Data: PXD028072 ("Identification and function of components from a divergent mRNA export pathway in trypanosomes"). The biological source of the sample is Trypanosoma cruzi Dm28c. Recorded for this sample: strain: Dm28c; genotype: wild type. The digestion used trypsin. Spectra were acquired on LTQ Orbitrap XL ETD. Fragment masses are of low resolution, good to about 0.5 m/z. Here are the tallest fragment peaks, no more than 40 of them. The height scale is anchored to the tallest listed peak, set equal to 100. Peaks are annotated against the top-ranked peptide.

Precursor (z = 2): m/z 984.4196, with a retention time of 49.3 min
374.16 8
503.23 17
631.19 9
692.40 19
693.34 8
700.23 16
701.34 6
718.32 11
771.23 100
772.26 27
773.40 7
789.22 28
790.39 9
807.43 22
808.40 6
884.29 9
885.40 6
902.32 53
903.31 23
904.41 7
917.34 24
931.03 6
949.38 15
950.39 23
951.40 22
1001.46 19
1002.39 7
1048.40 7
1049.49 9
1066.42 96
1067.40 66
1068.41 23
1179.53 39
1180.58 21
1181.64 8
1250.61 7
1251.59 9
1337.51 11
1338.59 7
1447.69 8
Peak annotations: 692.40 [y7], 807.43 [y8], 1066.42 [y10], 1179.53 [y11], 1250.61 [y12], 1337.51 [y13], 374.16 [b3], 631.19 [b5], 718.32 [b6], 789.22 [b7], 902.32 [b8], 1001.46 [b9], 949.38 [y9-H2O], 950.39 [y9-NH3], 1048.40 [y10-H2O], 1049.49 [y10-NH3], 700.23 [b6-H2O], 771.23 [b7-H2O], 884.29 [b8-H2O], 503.23 [b4 or y5-H2O], 1447.69 [y14-H2O or b13], 693.34 [y7 isotope], 790.39 [b7 isotope], 808.40 [y8 isotope], 903.31 [b8 isotope], 1002.39 [b9 isotope], 1067.40 [y10 isotope], 1180.58 [y11 isotope], 1338.59 [y13 isotope]
Possible peptides:
  [+42.0106]-SDEEQSAIVC[+57.0215]DNGSGMVK, 0.99
Monoisotopic mass: 1966.8248 Da; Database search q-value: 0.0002; Observed mass: 1966.825 Da